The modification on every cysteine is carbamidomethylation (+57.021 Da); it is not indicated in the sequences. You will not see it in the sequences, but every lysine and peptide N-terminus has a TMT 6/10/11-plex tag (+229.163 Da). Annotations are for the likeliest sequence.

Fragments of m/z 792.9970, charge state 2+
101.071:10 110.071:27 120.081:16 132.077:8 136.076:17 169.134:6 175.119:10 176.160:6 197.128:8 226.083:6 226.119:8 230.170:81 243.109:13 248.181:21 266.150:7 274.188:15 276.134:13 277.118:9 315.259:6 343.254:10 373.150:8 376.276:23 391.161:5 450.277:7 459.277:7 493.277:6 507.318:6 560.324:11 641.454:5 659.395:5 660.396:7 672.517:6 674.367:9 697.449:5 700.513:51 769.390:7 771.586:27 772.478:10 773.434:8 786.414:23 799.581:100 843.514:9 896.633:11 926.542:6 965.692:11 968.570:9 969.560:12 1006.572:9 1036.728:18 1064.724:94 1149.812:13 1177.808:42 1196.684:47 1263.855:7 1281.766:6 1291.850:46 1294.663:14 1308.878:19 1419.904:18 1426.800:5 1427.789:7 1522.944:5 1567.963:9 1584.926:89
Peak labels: 786.414 y7, 343.254 b1, 700.513 b2, 799.581 b3, 896.633 b4, 1064.724 b6, 1177.808 b7, 1291.850 b8, 1419.904 b9, 276.134 y2-H2O, 277.118 y2-NH3, 391.161 y3-NH3, 769.390 y7-NH3, 315.259 a1, 672.517 a2, 771.586 a3, 1036.728 a6, 1149.812 a7, 1263.855 a8, 169.134 internal VP-CO, 197.128 internal VP, 243.109 internal NQ, 266.150 internal PPA, 493.277 internal PPAIN, 101.071 imm. Q, 120.081 imm. F, 230.170 whole tag
ID: LKVPPAINQF
Posterior probability: 99%
Other contenders: none found
PTMs: only the fixed ones
Chemical formula: C70[13C]8H127N15[15N]2O17
Calculated monoisotopic mass: 1583.9805 Da
Precursor error: -0.7 ppm
Bond coverage: 8 of 9
Protein: Large ribosomal subunit protein eL8 (RPL7A, P62424)
Protein positions: 74-83
Protein's organism: Homo sapiens
Neutral mass: 1583.979 Da
Order taken from the database: P5-A6

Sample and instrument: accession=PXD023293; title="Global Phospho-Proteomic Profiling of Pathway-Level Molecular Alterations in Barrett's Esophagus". Species sampled: Homo sapiens. Sample details: material: esophageal biopsy; multiplexed: Barrett's esophagus, paired adjacent normal and non-Barrett's control biopsies. The enzyme used for digestion was trypsin. Data acquired on Q Exactive HF-X. Peaks come from MaxQuant's processed lists, in which most multiply charged fragments are given as 1+.